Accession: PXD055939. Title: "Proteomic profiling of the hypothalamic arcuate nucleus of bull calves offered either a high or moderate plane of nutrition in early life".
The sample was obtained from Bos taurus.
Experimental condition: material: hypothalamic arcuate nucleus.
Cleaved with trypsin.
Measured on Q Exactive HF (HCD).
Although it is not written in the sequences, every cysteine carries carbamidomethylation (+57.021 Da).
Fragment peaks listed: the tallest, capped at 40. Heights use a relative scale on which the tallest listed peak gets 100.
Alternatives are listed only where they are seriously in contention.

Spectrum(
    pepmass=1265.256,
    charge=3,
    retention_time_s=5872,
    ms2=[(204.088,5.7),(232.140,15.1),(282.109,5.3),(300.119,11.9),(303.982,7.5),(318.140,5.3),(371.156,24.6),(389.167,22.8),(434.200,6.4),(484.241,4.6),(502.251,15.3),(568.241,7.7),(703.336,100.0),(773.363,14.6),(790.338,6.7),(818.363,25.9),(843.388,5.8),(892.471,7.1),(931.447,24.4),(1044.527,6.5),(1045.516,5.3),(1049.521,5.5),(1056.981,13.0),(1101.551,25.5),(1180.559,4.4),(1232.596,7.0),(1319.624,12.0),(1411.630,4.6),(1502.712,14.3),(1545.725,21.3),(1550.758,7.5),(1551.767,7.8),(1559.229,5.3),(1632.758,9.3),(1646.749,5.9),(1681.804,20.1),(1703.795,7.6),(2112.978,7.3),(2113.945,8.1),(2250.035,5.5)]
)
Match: DTTAICQPSAGVHIVMPGYYSPESMGLLDPATSDGR [0.90]
Modifications: only the fixed ones; Molecular formula: C162H253N43O56S3; Theoretical neutral mass: 3792.7433 Da; Bond coverage: 16 of 35; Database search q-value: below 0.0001; From protein: Glycerol-3-phosphate dehydrogenase, mitochondrial (GPD2, A6QLU1); Taxon: Bos taurus; Order taken from the database: D1-A4, C6-Q7, P8-V15, P17-Y20, P22-E23, P30-T32, S33-D34, G35-R36
Ion assignments: 232.140 (y2) | 434.200 (y4) | 703.336 (y7) | 818.363 (y8) | 931.447 (y9) | 1044.527 (y10) | 1101.551 (y11) | 1232.596 (y12) | 1319.624 (y13) | 1545.725 (y15) | 773.363 (y15++) | 1632.758 (y16) | 1056.981 (y20++) | 1502.712 (y29++) | 1646.749 (y31++) | 389.167 (b4) | 502.251 (b5) | 790.338 (b7) | 1550.758 (b15) | 1681.804 (b16) | 300.119 (b3-H2O) | 371.156 (b4-H2O) | 484.241 (b5-H2O) | 568.241 (internal-PGYYS) | 1551.767 (b15 isotope)